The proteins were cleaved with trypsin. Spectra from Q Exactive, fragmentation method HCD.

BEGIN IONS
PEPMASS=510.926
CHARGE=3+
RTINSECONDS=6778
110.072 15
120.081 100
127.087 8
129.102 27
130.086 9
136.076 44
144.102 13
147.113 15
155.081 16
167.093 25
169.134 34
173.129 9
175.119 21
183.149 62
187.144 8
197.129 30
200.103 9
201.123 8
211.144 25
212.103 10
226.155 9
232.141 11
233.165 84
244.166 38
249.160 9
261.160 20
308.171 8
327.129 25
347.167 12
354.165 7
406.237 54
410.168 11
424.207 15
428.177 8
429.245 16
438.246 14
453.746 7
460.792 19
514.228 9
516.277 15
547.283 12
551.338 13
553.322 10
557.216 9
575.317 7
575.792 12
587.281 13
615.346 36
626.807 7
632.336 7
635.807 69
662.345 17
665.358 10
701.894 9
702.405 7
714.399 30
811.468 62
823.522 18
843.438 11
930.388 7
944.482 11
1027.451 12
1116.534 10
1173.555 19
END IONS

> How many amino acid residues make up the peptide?
13 amino acid residues.

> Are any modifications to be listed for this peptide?
Yes, list carbamidomethylation on H11.

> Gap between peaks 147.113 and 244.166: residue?
Gap of 97.053 observed, consistent with residue mass 97.053 for proline (P).

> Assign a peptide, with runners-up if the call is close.
IFPGGDTEYLH(+57.02)PK
ID confidence: 90%

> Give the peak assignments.
- immonium F, 120.08
- a2, 233.17
- y11^2+, 635.81
- immonium Y, 136.08
- y2, 244.17
- y5, 714.40
- y1-18, 129.10
- PGGD internal, 327.13
- b2, 261.16
- y10, 1173.56
- PG internal, 155.08
- immonium H, 110.07
- y11^3+, 424.21
- y1, 147.11
- y3, 438.25
- b6, 587.28
- y6, 843.44
- y7, 944.48
- PGG internal, 212.10
- y9, 1116.53
- y2-18, 226.16
- PGGDTE internal, 557.22
- y1-17, 130.09
- LH(+57.02) internal, 308.17
- PG-28 internal, 127.09
- PGGDT internal, 428.18
- y11-18^2+, 626.81